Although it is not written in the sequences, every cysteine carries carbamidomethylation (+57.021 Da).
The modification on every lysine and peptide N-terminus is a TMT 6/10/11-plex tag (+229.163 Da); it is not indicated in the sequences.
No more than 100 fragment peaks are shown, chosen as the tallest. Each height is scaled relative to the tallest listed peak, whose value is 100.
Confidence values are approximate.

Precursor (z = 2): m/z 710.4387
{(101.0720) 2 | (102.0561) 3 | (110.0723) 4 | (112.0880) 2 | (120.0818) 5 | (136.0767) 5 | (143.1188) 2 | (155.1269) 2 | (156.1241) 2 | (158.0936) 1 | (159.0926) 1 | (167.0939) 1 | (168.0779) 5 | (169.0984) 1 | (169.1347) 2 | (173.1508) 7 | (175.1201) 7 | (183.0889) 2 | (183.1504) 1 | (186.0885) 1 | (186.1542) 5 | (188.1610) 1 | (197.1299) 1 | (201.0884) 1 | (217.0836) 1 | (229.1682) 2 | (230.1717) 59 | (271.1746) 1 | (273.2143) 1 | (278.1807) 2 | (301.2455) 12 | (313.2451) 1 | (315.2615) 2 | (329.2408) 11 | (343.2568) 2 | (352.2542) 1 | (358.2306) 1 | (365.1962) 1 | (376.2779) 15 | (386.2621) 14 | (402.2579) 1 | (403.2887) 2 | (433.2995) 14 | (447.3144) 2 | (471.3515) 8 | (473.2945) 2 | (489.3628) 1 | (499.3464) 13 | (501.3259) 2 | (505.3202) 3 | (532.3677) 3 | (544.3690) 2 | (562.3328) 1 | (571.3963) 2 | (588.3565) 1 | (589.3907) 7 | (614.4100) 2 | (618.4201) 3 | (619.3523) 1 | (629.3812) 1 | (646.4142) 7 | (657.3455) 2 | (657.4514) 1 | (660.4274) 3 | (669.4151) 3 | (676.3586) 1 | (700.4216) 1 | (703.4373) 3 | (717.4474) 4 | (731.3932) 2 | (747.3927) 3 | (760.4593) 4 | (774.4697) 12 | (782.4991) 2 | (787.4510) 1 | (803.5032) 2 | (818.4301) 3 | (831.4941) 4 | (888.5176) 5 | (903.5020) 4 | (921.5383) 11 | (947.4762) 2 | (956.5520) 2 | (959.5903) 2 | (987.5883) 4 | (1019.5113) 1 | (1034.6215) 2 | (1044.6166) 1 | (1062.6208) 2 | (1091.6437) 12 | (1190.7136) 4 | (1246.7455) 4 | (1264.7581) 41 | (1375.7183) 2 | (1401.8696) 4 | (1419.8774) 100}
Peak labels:
y1: 376.2779
y2: 433.2995
y3: 532.3677
y4: 589.3907
y5: 660.4274
y6: 717.4474
y7: 774.4697
y8: 921.5383
y9: 1034.6215
y10: 1091.6437
b1: 329.2408
b2: 386.2621
b3: 499.3464
b4: 646.4142
b5: 703.4373
b6: 760.4593
b7: 831.4941
b8: 888.5176
b9: 987.5883
b10: 1044.6166
y6-NH3: 700.4216
a1: 301.2455
a3: 471.3515
a4: 618.4201
a7: 803.5032
a9: 959.5903
p: 1419.8774
int(GGA): 186.0885
F immonium: 120.0818
whole tag: 230.1717
ID: VGLFGGAGVGK
How sure: very strong
Error: -1.6 ppm | Backbone bonds with an ion: 10 of 10 | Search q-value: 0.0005 | Source protein: ATP synthase subunit beta (atpD, Q0K5M7) | Organism: Cupriavidus necator | Precursor neutral mass: 1418.863 Da | Order taken from the database: none

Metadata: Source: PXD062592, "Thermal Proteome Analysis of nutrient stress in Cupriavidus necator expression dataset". Species of origin: Cupriavidus necator H16. Experimental condition: strain: H16; material: cells. Protein digestion was performed with trypsin. Data acquired on Q Exactive. Processing: isotope clusters collapsed and converted to charge 1; other peaks left as measured.